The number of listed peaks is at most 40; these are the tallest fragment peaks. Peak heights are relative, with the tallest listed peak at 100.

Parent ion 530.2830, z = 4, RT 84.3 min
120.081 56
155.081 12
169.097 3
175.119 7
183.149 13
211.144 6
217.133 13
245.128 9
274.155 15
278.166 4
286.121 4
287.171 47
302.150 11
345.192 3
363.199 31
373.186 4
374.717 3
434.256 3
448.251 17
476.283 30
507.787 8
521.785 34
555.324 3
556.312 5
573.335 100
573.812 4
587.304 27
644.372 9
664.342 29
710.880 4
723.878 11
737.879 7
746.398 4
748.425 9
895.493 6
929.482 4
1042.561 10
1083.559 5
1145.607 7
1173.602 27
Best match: PFPRLHFFMPGFAPLTSR
Conf.: very high
Elemental formula: C103H148N26O21S
Theoretical neutral mass: 2117.1033 Da
Mass error: -0.2 ppm
Backbone bonds with an ion: 11 of 17
Labelled peaks: y1 at 175.119, y3 at 363.199, y4 at 476.283, y5 at 573.335, y5++ at 287.171, y6 at 644.372, b2 at 245.128, b6 at 748.425, b6++ at 374.717, b7 at 895.493, b7++ at 448.251, b8 at 1042.561, b8++ at 521.785, b9 at 1173.602, b9++ at 587.304, b11++ at 664.342, b12++ at 737.879, y5-H2O at 555.324, y5-NH3 at 556.312, y5-H2O++ at 278.166, a2 at 217.133, a9 at 1145.607, int(PG) at 155.081, int(AP) at 169.097, int(PL-CO) at 183.149, int(PL) at 211.144, int(MPG) at 286.121, int(PGF) at 302.150, int(PGFA) at 373.186, imm. F at 120.081

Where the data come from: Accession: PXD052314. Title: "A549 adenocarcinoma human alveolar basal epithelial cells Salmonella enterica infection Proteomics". Organisms in this study: Escherichia coli and Homo sapiens. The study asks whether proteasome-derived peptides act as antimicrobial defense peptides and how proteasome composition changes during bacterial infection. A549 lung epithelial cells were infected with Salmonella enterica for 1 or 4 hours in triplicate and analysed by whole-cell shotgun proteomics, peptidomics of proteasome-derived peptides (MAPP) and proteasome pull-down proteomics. Sample details: strain: A549; material: cells. These peptides were analyzed without prior protease digestion. Mass spectrometer Orbitrap Exploris 480, fragmentation HCD.